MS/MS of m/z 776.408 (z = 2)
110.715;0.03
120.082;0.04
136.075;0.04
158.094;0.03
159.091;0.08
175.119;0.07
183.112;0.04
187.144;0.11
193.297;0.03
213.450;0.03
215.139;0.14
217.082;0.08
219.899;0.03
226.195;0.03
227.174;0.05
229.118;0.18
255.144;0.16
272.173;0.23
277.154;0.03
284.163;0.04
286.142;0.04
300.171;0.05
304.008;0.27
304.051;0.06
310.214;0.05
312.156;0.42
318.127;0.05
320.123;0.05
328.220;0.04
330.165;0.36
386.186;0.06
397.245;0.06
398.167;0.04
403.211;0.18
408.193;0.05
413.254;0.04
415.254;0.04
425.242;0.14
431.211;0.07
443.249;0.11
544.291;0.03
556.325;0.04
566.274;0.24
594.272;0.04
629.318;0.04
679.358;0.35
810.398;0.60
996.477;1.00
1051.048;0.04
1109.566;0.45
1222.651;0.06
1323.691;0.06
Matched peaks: 175.119 -> y(1)+, 272.173 -> y(2)+, 403.211 -> y(3)+, 566.274 -> y(4)+, 679.358 -> y(5)+, 810.398 -> y(6)+, 996.477 -> y(7)+, 1109.566 -> y(8)+, 1222.651 -> y(9)+, 1323.691 -> y(10)+, 229.118 -> b(2)+, 330.165 -> b(3)+, 443.249 -> b(4)+, 158.094 -> y(1)-NH3+, 255.144 -> y(2)-NH3+, 386.186 -> y(3)-NH3+, 312.156 -> b(3)-H2O+, 425.242 -> b(4)-H2O+, 415.254 -> a(4)+, 187.144 -> int TL-CO, 215.139 -> int TL, 217.082 -> int DT, 227.174 -> int LL, 277.154 -> int IY, 300.171 -> int LW, 310.214 -> int TLL-H2O, 318.127 -> int WM, 328.220 -> int TLL, 408.193 -> int MIY, 413.254 -> int LLW, 431.211 -> int LWM, 544.291 -> int LLWM, 594.272 -> int WMIY, 136.075 -> immonium Y, 159.091 -> immonium W
Sequence: LDTLLWMIYMPR (99%)
Theoretical neutral mass: 1550.7989 Da
Matched intensity: 86%
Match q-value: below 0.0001

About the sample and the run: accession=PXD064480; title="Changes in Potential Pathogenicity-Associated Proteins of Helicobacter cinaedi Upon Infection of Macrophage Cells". The sample derives from Helicobacter cinaedi CCUG 18818 = ATCC BAA-847. The sample: strain: ATCC BAA-847. Proteolysis was carried out with trypsin. Tandem mass spectra were obtained on Q Exactive HF.